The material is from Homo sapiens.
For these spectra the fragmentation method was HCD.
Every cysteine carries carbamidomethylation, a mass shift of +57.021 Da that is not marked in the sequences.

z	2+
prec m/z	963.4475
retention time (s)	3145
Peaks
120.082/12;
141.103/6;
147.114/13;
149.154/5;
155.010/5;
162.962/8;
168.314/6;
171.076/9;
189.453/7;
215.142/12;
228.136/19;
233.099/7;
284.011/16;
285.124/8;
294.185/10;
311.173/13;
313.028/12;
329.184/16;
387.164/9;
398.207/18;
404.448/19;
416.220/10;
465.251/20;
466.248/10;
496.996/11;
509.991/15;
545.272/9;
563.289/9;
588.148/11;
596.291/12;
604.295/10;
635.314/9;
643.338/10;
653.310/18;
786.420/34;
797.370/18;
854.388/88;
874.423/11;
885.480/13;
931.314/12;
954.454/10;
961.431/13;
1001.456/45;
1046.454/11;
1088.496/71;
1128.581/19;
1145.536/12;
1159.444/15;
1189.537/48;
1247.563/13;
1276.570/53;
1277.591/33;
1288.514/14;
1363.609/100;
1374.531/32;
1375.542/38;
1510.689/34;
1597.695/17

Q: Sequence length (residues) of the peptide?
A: 20 residues.

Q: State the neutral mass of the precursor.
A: A neutral mass of 1924.880 Da follows from (m/z − 1.00728) × 2.

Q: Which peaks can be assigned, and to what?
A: {"147.114": "y1 +K", "294.185": "y2 +F", "465.251": "y4 +GN", "596.291": "y5 +M", "653.310": "y6 +G", "797.370": "y8 +GS", "854.388": "y9 +G", "1001.456": "y10 +F", "1088.496": "y11 +S", "1189.537": "y12 +T", "1276.570": "y13 +S", "1363.609": "y14 +S", "1510.689": "y15 +F", "1597.695": "y16 +S", "228.136": "b3 +GGL", "329.184": "b4 +T", "416.220": "b5 +S", "563.289": "b6 +F", "311.173": "b4-H2O", "398.207": "b5-H2O", "545.272": "b6-H2O", "954.454": "parent-H2O^2", "215.142": "internal LT", "120.082": "F immonium"}

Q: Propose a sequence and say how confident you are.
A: GGLTSFSSTSFGGSGMGNFK (99%)

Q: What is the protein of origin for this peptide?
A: DnaJ homolog subfamily B member 6 (DNAJB6, O75190), residues 170 to 189.